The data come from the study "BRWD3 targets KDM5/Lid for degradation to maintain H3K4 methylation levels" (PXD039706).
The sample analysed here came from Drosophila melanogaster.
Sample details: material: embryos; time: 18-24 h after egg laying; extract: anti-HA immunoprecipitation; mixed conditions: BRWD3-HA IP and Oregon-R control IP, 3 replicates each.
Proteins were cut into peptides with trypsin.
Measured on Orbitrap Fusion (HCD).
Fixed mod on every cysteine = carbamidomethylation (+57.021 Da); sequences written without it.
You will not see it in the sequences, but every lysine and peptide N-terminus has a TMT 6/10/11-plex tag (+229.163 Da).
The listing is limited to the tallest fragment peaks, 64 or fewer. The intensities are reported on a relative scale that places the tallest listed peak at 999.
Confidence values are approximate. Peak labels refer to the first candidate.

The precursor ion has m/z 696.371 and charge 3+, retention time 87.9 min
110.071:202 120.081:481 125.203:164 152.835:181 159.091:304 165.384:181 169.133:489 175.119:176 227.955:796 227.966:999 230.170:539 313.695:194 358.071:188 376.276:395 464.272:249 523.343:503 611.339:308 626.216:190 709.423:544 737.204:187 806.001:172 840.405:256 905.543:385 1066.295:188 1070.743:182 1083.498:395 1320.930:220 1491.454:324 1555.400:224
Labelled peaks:
y1	376.276
y2	523.343
y3	709.423
y5	905.543
b2	464.272
b3	611.339
b5	840.405
b7	1083.498
imm. F	120.081
imm. W	159.091
whole tag	230.170
Proposed peptides:
* YAFNDENVPVWFK | 0.99
Modified residues: only the fixed ones | Molecular formula: C95[13C]8H145N19[15N]2O25 | Theoretical neutral mass: 2086.0930 Da | Matched intensity: 45% | Bond coverage: 8 of 12 | Source protein: Putative rRNA methyltransferase (dSpb1, Q9VXK5) | Location: 658-670 | Protein's organism: Drosophila melanogaster | Measured neutral mass: 2086.091 Da